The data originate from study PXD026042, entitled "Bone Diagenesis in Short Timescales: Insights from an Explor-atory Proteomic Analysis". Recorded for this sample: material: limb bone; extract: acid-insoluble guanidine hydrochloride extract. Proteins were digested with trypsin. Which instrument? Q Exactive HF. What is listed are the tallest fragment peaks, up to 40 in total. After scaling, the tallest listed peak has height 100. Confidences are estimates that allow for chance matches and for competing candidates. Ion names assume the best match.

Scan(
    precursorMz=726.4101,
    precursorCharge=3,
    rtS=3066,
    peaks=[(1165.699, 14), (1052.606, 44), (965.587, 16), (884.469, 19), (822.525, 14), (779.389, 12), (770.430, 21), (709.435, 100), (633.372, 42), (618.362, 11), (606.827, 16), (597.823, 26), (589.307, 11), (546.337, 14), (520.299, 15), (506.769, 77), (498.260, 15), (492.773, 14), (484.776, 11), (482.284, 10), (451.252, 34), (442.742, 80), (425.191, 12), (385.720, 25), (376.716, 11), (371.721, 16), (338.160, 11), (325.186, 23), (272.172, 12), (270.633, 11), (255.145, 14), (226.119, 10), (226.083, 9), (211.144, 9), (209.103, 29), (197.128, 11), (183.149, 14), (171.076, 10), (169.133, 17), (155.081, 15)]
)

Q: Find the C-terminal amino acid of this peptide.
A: Arginine (R).

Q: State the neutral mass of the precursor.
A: From (m/z − 1.00728) × 3 we get 2176.208 Da.

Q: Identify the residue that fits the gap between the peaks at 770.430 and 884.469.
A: A residue mass of 114.043, that of asparagine (N), matches the observed gap of 114.039.

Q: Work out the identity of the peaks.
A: 183.149 -> int. IP-CO, 211.144 -> int. IP, 255.145 -> y2-NH3, 272.172 -> y2, 325.186 -> int. PLN, 376.716 -> b6-H2O²⁺, 385.720 -> b6²⁺, 442.742 -> b7²⁺, 498.260 -> b8-NH3²⁺, 506.769 -> b8²⁺, 546.337 -> b4, 597.823 -> b10-H2O²⁺, 606.827 -> b10²⁺, 633.372 -> b5, 709.435 -> y6, 770.430 -> b6, 822.525 -> y7, 884.469 -> b7, 965.587 -> y8, 1052.606 -> y9, 1165.699 -> y10

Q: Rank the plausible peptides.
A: RLYLSHNQLSE(me)IPLNLPR (good)

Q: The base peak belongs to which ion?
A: The signal at m/z 709.435 is annotated y6: the last 6 residues (PLNLPR), charge 1+.

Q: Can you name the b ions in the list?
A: b4, b5, b6, b7, b8 and b10.